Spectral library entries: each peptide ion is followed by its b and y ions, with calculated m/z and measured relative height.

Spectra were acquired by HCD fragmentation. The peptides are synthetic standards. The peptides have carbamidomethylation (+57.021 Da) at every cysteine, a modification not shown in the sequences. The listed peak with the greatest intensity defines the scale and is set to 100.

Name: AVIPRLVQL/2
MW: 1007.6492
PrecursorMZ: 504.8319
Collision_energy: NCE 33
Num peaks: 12
132.1019 5 y1
171.1128 29 b2
260.1605 2 y2
284.1969 2 b3
363.2371 1 y6++
537.3508 1 b5
628.4141 1 y5
650.4348 2 b6
725.4669 100 y6
749.5032 8 b7
838.5509 27 y7
877.5618 6 b8

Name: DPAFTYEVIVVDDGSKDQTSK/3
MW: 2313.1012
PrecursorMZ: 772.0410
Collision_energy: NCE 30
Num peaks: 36
147.1128 7 y1
213.0870 51 b2
234.1448 6 y2
284.1241 100 b3
335.1925 6 y3
397.2061 2 y7++
425.7169 9 y8++
431.1925 19 b4
463.2511 8 y4
483.2303 6 y9++
532.2402 11 b5
540.7438 5 y10++
578.2780 8 y5
590.2780 12 y11++
639.8123 12 y12++
695.3035 2 b6
696.3542 14 y13++
706.3730 5 y6
745.8885 15 y14++
793.4050 2 y7
810.4098 20 y15++
824.3461 6 b7
850.4265 19 y8
891.9415 34 y16++
923.4146 13 b8
942.4653 58 y17++
965.4534 17 y9
1015.9995 34 y18++
1036.4985 7 b9
1051.5181 14 y19++
1080.4803 40 y10
1135.5670 4 b10
1179.5488 40 y11
1278.6172 32 y12
1391.7013 16 y13
1490.7697 2 y14

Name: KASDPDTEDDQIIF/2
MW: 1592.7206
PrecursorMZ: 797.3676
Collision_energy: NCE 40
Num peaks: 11
166.0863 29 y1
200.1394 12 b2
279.1703 39 y2
287.1714 13 b3
402.1983 100 b4
614.2780 46 b6
715.3257 40 b7
844.3683 39 b8
959.3953 40 b9
1074.4222 42 b10
1202.4807 40 b11

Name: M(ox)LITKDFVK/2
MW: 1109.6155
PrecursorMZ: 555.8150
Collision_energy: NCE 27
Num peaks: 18
147.1128 66 y1
246.1812 13 y2
261.1267 63 b2
374.2108 65 b3
393.2496 37 y3
425.7553 17 y7++
433.2280 5 b7++
475.2585 10 b4
482.2973 8 y8++
508.2766 16 y4
603.3535 2 b5
636.3715 17 y5
718.3804 25 b6
737.4192 99 y6
850.5033 100 y7
865.4488 21 b7
963.5873 12 y8
964.5172 27 b8

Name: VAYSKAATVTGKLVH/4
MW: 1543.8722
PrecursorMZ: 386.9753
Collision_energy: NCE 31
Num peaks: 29
156.0768 100 y1
171.1128 18 b2
248.6657 2 y4++
255.1452 25 y2
277.1765 6 y5++
327.7003 28 y6++
334.1761 1 b3
368.2292 16 y3
375.5644 4 y11+++
377.2345 9 y7++
404.5751 11 y12+++
427.7584 11 y8++
458.9295 18 y13+++
463.2769 10 y9++
482.6086 17 y14+++
496.3242 7 y4
498.7955 18 y10++
553.3456 36 y5
562.8430 12 y11++
589.3324 1 b12++
606.3589 25 y12++
645.8745 1 b13++
654.3933 55 y6
687.8906 3 y13++
753.4617 12 y7
792.4250 4 b8
854.5094 9 y8
925.5466 6 y9
996.5837 7 y10

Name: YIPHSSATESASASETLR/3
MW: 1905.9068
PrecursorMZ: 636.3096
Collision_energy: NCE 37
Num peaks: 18
175.1190 27 y1
277.1547 14 b2
288.2030 9 y2
389.2507 23 y3
511.2664 2 b4
518.2933 15 y4
598.2984 3 b5
605.3253 80 y5
676.3624 50 y6
756.3675 7 b7
763.3945 100 y7
834.4316 25 y8
857.4152 5 b8
921.4636 24 y9
986.4578 9 b9
1050.5062 6 y10
1073.4899 2 b10
1396.6550 2 y14

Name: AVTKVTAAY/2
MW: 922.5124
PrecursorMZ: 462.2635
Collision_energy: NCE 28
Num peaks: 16
171.1128 24 b2
182.0812 100 y1
253.1183 27 y2
272.1605 3 b3
324.1554 2 y3
336.2080 2 b7++
400.2554 5 b4
425.2031 2 y4
499.3239 5 b5
524.2715 1 y5
600.3715 8 b6
652.3665 7 y6
671.4086 28 b7
742.4457 38 b8
753.4141 69 y7
852.4825 2 y8

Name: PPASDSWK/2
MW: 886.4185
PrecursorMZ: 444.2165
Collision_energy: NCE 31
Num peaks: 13
147.1128 20 y1
195.1128 4 b2
266.1499 3 b3
333.1921 10 y2
395.6901 67 y7++
420.2242 20 y3
468.2089 16 b5
535.2511 4 y4
555.2409 10 b6
622.2831 26 y5
693.3203 39 y6
741.3203 3 b7
790.3730 100 y7